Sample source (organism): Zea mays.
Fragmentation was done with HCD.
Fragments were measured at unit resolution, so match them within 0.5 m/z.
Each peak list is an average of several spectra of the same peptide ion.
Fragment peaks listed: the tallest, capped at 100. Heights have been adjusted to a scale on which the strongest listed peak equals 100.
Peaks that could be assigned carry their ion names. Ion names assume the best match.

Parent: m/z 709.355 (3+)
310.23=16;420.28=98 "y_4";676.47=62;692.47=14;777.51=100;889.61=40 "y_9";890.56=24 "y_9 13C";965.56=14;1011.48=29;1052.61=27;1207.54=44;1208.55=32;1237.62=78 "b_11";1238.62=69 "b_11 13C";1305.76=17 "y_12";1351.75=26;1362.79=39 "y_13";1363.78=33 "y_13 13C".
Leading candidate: LIESSPHGDDWLTLAAASSR
Confidence: weak, 60%
Also possible: another sequence or form, weak, 40%